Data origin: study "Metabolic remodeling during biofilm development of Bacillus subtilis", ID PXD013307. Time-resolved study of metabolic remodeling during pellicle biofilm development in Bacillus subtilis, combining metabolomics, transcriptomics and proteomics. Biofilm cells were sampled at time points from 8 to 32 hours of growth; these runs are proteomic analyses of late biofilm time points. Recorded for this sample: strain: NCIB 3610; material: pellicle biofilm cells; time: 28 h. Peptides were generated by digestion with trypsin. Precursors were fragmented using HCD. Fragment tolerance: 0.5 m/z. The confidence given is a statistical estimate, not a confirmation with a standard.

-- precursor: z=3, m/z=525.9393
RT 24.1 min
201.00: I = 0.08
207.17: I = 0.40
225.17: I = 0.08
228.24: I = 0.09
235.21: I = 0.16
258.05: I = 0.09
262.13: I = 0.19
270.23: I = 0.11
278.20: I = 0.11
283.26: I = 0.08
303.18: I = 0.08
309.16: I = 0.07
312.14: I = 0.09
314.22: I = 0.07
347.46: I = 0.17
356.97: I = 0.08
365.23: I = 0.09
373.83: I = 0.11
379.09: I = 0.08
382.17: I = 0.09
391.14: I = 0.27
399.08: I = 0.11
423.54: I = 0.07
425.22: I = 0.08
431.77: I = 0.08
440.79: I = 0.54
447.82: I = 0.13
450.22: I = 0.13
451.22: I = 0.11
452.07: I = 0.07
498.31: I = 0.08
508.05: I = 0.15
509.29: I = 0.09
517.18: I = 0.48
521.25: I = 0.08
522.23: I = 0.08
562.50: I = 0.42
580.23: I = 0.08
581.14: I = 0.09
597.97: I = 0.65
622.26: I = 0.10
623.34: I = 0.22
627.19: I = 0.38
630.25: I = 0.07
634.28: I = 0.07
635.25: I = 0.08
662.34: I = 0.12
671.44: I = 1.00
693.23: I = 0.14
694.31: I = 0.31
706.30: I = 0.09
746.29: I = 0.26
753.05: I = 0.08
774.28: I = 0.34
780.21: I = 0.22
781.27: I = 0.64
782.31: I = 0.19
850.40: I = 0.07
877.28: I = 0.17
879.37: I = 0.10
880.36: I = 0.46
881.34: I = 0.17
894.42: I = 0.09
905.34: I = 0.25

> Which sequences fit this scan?
AYFAAGHTRPLESR, probability 98%

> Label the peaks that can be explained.
207.17,a2
235.21,b2
262.13,y2
379.09,y6++
382.17,b3
391.14,y3
399.08,y11+++
498.31,y8++
562.50,y10++
581.14,b6
597.97,y11++
671.44,y12++
753.05,y13++

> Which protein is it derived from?
Putative aldehyde dehydrogenase YwdH (ywdH, P39616), residues 13 to 26.

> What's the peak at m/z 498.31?
m/z 498.31 is labelled y8++, which refers to the last 8 residues (HTRPLESR), charge 2+.